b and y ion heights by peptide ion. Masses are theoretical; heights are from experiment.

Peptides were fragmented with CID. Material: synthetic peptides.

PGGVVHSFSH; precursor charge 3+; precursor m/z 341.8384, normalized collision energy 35
[155.081 7] b2
[156.077 20] y1
[212.103 3] b3
[243.109 7] y2
[274.153 63] b6²⁺
[307.638 23] y5²⁺
[311.171 18] b4
[317.669 10] b7²⁺
[357.172 10] y6²⁺
[390.177 8] y3
[391.203 5] b8²⁺
[406.706 3] y7²⁺
[410.240 40] b5
[434.719 40] b9²⁺
[463.728 100] y9²⁺
[477.209 60] y4
[614.268 10] y5
[713.337 2] y6

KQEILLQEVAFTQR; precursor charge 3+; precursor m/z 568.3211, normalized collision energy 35
[175.119 5] y1
[276.150 2] y4²⁺
[303.178 12] y2
[311.669 2] y5²⁺
[361.203 6] y6²⁺
[363.231 6] b6²⁺
[386.203 4] b3
[404.225 23] y3
[425.725 3] y7²⁺
[427.261 11] b7²⁺
[489.754 11] y8²⁺
[491.782 32] b8²⁺
[499.287 13] b4
[541.316 57] b9²⁺
[546.296 14] y9²⁺
[551.294 100] y4
[576.835 13] b10²⁺
[602.838 3] y10²⁺
[612.372 13] b5
[622.331 70] y5
[650.369 33] b11²⁺
[659.380 3] y11²⁺
[700.893 29] b12²⁺
[721.399 14] y6
[725.456 19] b6
[764.922 9] b13²⁺
[787.930 7] y13²⁺
[850.442 11] y7
[853.514 6] b7
[978.500 1] y8
[982.557 10] b8
[1081.625 2] b9
[1152.662 1] b10

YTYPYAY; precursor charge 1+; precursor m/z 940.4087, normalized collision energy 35
[416.182 2] y3
[428.182 1] b3
[513.234 100] y4
[525.234 5] b4
[676.298 67] y5
[688.298 7] b5
[759.335 84] b6
[777.345 2] y6

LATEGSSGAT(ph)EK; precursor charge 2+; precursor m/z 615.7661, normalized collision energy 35
[185.128 6] b2
[276.155 5] y2
[286.176 9] b3
[415.219 11] b4
[457.169 15] y3
[472.240 5] b5
[473.182 2] y9²⁺
[523.706 100] y10²⁺
[528.207 4] y4
[559.272 14] b6
[585.228 24] y5
[646.304 3] b7
[672.260 18] y6
[759.292 14] y7
[774.363 6] b9
[816.313 60] y8
[945.356 12] y9
[955.377 1] b10
[1046.404 31] y10
[1084.419 4] b11
[1117.441 3] y11

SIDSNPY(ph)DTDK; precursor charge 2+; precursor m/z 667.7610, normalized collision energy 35
[201.123 3] b2
[316.150 7] b3
[363.187 1] y3
[403.182 4] b4
[409.652 1] y6²⁺
[466.673 2] y7²⁺
[478.214 2] y4
[517.225 18] b5
[567.703 13] y9²⁺
[721.244 2] y5
[818.297 100] y6
[932.340 13] y7
[972.335 1] b8
[1019.372 10] y8
[1134.399 27] y9

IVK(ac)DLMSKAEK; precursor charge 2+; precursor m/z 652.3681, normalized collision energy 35
[213.160 4] b2
[276.155 3] y2
[347.193 10] y3
[383.265 12] b3
[403.726 1] y7²⁺
[415.228 1] b7²⁺
[461.239 2] y8²⁺
[475.287 6] y4
[479.276 1] b8²⁺
[498.292 11] b4
[514.794 3] b9²⁺
[546.292 100] y9²⁺
[562.320 16] y5
[579.315 4] b10²⁺
[595.826 39] y10²⁺
[611.376 9] b5
[693.360 22] y6
[742.417 9] b6
[806.444 31] y7
[829.449 7] b7
[921.471 61] y8
[957.544 8] b8
[1028.581 9] b9
[1091.577 50] y9
[1157.623 29] b10
[1190.645 3] y10

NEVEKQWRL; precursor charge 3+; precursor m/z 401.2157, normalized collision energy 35
[132.102 2] y1
[244.093 15] b2
[288.203 5] y2
[301.674 1] y4²⁺
[343.161 4] b3
[364.682 4] b6²⁺
[365.722 4] y5²⁺
[430.243 24] y6²⁺
[472.204 1] b4
[474.282 4] y3
[479.777 100] y7²⁺
[535.773 3] b8²⁺
[544.298 11] y8²⁺
[600.299 12] b5
[602.341 2] y4

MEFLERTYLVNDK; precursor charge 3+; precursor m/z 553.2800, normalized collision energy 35
[188.595 2] y3²⁺
[261.090 10] b2
[262.140 1] y2
[376.183 1] y3
[403.697 2] b6²⁺
[408.159 3] b3
[454.221 3] b7²⁺
[475.251 20] y4
[504.777 3] y8²⁺
[521.243 5] b4
[535.752 11] b8²⁺
[569.299 5] y9²⁺
[588.335 7] y5
[625.841 9] y10²⁺
[699.375 100] y11²⁺
[751.398 2] y6
[763.896 32] y12²⁺
[852.446 1] y7

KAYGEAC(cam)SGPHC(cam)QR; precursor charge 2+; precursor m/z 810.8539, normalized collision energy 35
[303.178 6] y2
[363.203 8] b3
[420.224 13] b4
[421.190 15] y7²⁺
[434.187 2] b8²⁺
[463.208 53] y3
[536.724 8] y9²⁺
[549.267 23] b5
[600.267 8] y4
[601.245 7] y10²⁺
[620.304 19] b6
[629.756 15] y11²⁺
[659.769 2] b12²⁺
[697.320 63] y5
[711.288 100] y12²⁺
[723.798 7] b13²⁺
[746.806 77] y13²⁺
[754.341 72] y6
[780.334 23] b7
[841.373 60] y7
[867.367 12] b8
[924.388 23] b9
[1001.404 79] y8
[1021.441 5] b10
[1072.441 86] y9
[1158.500 27] b11
[1201.484 27] y10
[1258.505 53] y11
[1318.530 11] b12
[1421.568 14] y12
[1446.589 11] b13
[1492.606 10] y13

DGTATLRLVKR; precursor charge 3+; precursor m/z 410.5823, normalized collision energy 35
[173.056 6] b2
[175.119 6] y1
[274.103 10] b3
[303.214 4] y2
[336.237 6] y5²⁺
[345.140 8] b4
[392.779 58] y6²⁺
[402.282 8] y3
[443.303 67] y7²⁺
[446.188 2] b5
[478.822 100] y8²⁺
[515.366 8] y4
[528.314 2] b10²⁺
[529.346 65] y9²⁺
[557.856 17] y10²⁺
[559.272 6] b6

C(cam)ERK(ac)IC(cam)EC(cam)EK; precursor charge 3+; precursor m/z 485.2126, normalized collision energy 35
[147.113 3] y1
[276.155 3] y2
[290.081 6] b2
[308.647 25] b4²⁺
[363.133 23] y5²⁺
[365.189 34] b5²⁺
[419.675 11] y6²⁺
[436.186 21] y3
[445.205 16] b6²⁺
[446.182 11] b3
[504.728 2] y7²⁺
[509.726 7] b7²⁺
[565.229 32] y4
[582.779 22] y8²⁺
[589.741 4] b8²⁺
[616.287 26] b4
[647.300 11] y9²⁺
[654.263 10] b9²⁺
[725.259 100] y5
[729.371 17] b5
[838.343 7] y6
[889.402 1] b6
[1018.444 1] b7

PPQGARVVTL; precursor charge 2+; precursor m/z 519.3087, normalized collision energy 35
[195.113 2] b2
[233.150 9] y2
[304.169 2] b6²⁺
[323.171 3] b3
[353.703 2] b7²⁺
[403.238 13] b8²⁺
[422.256 2] y8²⁺
[431.286 4] y4
[453.761 16] b9²⁺
[470.782 100] y9²⁺
[658.425 2] y6
[715.446 22] y7
[805.468 5] b8
[843.505 13] y8
[940.557 12] y9

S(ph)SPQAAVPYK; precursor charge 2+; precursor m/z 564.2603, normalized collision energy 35
[407.229 74] y3
[437.245 34] y8²⁺
[480.149 2] b4
[506.297 100] y4
[551.186 4] b5
[577.334 7] y5
[622.223 12] b6
[648.372 4] y6
[721.292 10] b7
[776.430 5] y7
[873.483 2] y8
[981.408 2] b9

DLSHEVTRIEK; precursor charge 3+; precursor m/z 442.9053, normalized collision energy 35
[147.113 2] y1
[229.118 6] b2
[373.232 4] y6²⁺
[437.753 2] y7²⁺
[469.738 1] b8²⁺
[506.283 17] y8²⁺
[526.280 1] b9²⁺
[549.799 100] y9²⁺
[582.252 3] b5
[590.801 11] b10²⁺
[874.499 2] y7